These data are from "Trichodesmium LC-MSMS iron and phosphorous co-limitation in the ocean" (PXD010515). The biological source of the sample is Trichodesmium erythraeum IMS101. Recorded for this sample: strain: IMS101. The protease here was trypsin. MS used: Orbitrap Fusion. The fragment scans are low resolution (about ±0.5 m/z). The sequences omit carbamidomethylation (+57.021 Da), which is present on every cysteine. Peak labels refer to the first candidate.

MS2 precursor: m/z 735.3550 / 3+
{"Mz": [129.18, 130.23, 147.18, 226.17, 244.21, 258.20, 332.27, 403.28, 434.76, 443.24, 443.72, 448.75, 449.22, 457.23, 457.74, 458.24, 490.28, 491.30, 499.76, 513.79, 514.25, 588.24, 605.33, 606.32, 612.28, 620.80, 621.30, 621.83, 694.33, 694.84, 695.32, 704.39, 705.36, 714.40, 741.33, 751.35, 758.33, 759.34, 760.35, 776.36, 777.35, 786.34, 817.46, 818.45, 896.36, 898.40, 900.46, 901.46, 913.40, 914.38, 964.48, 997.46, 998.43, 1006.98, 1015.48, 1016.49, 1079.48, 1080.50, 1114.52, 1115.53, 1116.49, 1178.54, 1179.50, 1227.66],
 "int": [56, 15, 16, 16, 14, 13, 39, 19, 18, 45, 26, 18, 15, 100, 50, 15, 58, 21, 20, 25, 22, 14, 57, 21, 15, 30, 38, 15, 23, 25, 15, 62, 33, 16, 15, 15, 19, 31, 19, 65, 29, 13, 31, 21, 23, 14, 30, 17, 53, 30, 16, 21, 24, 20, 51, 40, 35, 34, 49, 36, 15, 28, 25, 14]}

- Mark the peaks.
  147.18 y1+, 332.27 y3+, 403.28 y4+, 490.28 y5+, 605.33 y6+, 704.39 y7+, 817.46 y8+, 964.48 y9+, 1079.48 y10+, 1178.54 y11+, 244.21 b2+, 776.36 b7+, 913.40 b8+, 513.79 b9++, 694.33 b12++, 129.18 y1-H2O+, 258.20 y2-NH3+, 588.24 y6-NH3+, 226.17 b2-H2O+, 758.33 b7-H2O+, 759.34 b7-NH3+, 896.36 b8-NH3+, 457.23 b8++ or b4-NH3+, 612.28 b11-NH3++ or b11-H2O++, 620.80 b11++ or y17+++, 491.30 y5+ M+1, 606.32 y6+ M+1, 705.36 y7+ M+1, 760.35 b7-NH3+ M+1, 777.35 b7+ M+1, 914.38 b8+ M+1, 1179.50 y11+ M+1

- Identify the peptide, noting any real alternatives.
  KDTETSNHLVDM[+15.9949]IVDSAGQK - 99%

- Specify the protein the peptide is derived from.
  6-phosphogluconate dehydrogenase, decarboxylating (Tery_1834, Q114I4), residues 243 to 262.

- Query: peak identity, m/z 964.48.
  m/z 964.48 is y9+: the last 9 residues (MIVDSAGQK), charge 1+.

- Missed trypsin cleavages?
  It contains 1, located after K1.